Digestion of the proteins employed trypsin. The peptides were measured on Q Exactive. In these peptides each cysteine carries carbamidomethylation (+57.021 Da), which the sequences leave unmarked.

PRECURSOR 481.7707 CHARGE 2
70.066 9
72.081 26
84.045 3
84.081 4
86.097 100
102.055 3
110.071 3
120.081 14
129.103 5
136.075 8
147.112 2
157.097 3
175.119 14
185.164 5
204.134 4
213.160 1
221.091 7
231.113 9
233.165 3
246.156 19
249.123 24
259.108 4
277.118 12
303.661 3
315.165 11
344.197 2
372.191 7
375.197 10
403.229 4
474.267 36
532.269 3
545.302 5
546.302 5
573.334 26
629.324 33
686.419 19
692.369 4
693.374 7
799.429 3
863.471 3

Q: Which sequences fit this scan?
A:
1. EFLVVEAR, near certain

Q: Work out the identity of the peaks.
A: 175.119 y1, 246.156 y2, 375.197 y3, 474.267 y4, 573.334 y5, 686.419 y6, 277.118 b2, 259.108 b2-H2O, 372.191 b3-H2O, 102.055 a1, 249.123 a2, 185.164 internal LV-CO, 213.160 internal LV, 72.081 Imm-V, 84.045 Imm-E-H2O, 86.097 Imm-L/I, 120.081 Imm-F

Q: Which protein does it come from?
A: Type IV secretion protein Rhs (WJ68_02500, A0ABD4E6V2, Burkholderia ubonensis), residues 365 to 372; it is shared, with other genes numbering 2.

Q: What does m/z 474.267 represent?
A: The identity of the m/z 474.267 peak is y4: the last 4 residues (VEAR), charge 1+.